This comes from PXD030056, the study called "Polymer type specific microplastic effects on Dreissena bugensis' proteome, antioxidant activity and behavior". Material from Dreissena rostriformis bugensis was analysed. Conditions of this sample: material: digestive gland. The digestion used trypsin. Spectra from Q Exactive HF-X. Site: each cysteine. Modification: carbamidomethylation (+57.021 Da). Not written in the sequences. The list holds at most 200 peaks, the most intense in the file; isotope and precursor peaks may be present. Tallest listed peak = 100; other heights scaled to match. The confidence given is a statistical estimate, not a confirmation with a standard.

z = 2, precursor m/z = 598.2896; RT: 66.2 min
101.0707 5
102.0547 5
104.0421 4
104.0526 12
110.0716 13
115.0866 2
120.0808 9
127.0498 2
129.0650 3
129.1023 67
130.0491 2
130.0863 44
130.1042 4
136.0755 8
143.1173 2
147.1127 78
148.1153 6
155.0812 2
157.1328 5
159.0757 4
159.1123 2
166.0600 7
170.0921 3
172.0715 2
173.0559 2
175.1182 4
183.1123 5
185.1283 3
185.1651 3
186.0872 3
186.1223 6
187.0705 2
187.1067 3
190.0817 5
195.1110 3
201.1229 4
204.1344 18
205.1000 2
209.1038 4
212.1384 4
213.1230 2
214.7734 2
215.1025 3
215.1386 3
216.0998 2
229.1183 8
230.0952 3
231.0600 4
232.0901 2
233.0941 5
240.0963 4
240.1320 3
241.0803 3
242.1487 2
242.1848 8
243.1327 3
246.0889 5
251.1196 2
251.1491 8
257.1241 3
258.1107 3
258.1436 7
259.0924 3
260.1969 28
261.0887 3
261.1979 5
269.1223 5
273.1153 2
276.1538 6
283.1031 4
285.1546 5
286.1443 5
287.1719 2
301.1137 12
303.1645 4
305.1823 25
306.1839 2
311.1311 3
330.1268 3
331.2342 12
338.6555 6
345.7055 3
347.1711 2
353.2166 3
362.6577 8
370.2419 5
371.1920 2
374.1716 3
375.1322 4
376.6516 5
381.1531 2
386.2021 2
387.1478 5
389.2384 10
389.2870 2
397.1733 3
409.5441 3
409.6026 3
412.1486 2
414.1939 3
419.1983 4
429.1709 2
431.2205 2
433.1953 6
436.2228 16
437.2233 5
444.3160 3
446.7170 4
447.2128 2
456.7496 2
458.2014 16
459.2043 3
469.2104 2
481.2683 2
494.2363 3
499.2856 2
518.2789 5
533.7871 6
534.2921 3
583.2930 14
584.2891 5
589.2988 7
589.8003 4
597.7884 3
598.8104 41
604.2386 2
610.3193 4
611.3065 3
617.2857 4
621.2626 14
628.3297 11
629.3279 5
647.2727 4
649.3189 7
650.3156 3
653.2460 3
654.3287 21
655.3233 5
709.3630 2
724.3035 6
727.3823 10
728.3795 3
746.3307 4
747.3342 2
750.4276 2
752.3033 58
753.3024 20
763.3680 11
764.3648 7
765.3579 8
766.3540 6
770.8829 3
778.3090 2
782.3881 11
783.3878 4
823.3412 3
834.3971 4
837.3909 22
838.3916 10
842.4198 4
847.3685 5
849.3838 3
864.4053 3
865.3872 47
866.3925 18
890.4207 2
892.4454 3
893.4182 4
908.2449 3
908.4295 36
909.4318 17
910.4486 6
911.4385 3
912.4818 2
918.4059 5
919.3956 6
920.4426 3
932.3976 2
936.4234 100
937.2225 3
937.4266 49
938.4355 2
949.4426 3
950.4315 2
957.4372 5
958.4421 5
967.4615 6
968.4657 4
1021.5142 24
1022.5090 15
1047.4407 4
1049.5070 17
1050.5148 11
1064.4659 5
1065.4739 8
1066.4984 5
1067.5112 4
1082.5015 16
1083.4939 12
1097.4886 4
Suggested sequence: LN[+0.9840]GQQAFMTGK (99%)
Matched intensity: 29%
Bonds covered: 10 of 10
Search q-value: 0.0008
What each peak is: 101.0707 Q immonium | 104.0526 M immonium | 120.0808 F immonium | 129.1023 y1-H2O | 130.0863 y1-NH3 | 130.1042 y1-H2O 13C | 147.1127 y1 | 148.1153 y1 13C | 186.1223 y2-H2O | 187.1067 y2-NH3 | 201.1229 a2 | 204.1344 y2 | 229.1183 b2 | 258.1436 a3 | 287.1719 y3-H2O | 301.1137 int(N[+0.9840]GQ) | 305.1823 y3 | 306.1839 y3 13C | 347.1711 int(QAF) | 397.1733 b4-NH3 | 419.1983 y4-NH3 | 429.1709 int(N[+0.9840]GQQ) | 436.2228 y4 | 437.2233 y4 13C | 446.7170 y8-H2O++ | 447.2128 y8-NH3++ | 583.2930 y5 | 654.3287 y6 | 765.3579 y7-NH3 | 782.3881 y7 | 783.3878 y7 13C | 893.4182 y8-NH3 | 910.4486 y8 | 967.4615 y9 | 968.4657 y9 13C | 1065.4739 y10-NH3 | 1082.5015 y10